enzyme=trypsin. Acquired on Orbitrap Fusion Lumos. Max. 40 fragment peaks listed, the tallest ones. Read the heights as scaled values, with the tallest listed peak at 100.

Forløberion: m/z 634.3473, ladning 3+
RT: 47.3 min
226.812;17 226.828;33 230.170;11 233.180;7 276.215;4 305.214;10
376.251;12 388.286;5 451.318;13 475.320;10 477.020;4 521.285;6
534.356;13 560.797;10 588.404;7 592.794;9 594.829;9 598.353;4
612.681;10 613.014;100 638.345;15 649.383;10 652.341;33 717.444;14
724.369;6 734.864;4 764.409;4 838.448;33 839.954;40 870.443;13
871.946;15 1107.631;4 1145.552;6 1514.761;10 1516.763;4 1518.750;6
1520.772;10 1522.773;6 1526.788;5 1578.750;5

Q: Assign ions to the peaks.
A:
305.21	whole tag
376.25	b1
451.32	y1
475.32	b2
534.36	y2-CH4SO
560.80	y7-CH4SO++
588.40	b3
592.79	y7++
594.83	b8++
598.35	y2
613.01	prec-CH4SO+++
649.38	y3-CH4SO
652.34	b9++
717.44	b4
764.41	y4-CH4SO

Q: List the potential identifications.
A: (tmtpro)-AVLEERADDM(ox)K(tmtpro)
Conf.: near certain
Alternatives: nothing close

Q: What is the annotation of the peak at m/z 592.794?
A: m/z 592.794, ion y7++, the last 7 residues (ERADDMK), charge 2+.

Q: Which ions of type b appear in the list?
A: b1, b2, b3, b4, b8 and b9.

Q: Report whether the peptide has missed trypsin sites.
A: 1, located after R6.